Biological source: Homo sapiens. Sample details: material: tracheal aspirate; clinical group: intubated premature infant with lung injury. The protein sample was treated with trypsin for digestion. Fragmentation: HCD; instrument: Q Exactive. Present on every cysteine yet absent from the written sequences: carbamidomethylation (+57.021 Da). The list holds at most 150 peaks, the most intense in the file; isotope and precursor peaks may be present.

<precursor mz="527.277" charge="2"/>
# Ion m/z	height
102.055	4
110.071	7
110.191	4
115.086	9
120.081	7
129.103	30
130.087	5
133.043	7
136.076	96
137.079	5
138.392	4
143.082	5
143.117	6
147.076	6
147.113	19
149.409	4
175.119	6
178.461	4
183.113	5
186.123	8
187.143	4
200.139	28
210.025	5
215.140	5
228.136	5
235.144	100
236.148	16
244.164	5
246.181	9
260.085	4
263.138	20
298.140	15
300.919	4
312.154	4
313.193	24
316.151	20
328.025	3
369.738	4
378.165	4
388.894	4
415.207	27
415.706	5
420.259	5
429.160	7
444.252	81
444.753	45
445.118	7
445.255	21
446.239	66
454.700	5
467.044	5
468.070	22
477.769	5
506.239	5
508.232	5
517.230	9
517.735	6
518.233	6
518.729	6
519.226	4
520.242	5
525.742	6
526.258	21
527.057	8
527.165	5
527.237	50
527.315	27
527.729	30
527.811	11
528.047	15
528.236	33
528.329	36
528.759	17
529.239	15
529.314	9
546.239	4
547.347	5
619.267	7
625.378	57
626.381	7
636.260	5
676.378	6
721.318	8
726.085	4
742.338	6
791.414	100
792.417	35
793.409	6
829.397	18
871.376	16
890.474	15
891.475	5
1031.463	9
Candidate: YVDETTVVK
Confidence in the match: high
Modified residues: none
Molecular formula: C47H76N10O17
Share of listed intensity explained: 33%
Backbone bonds with an ion: 6 of 8
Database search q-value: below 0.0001
From protein: Corticosteroid-binding globulin (SERPINA6, P08185)
Residues: 222-230
Neutral mass: 1052.539 Da
Order not shown by the fragments: T5-V7
Fragment assignments: Imm-E (102.055), y1-H2O (129.103), y1-NH3 (130.087), Imm-Y (136.076), Imm-Y M+1 (137.079), y1 (147.113), y4-NH3²⁺ (215.140), a2 (235.144), a2 M+1 (236.148), y2 (246.181), b2 (263.138), b3 (378.165), y5 (547.347), y6 (676.378), y7 (791.414), y7 M+1 (792.417), y8 (890.474), y8 M+1 (891.475)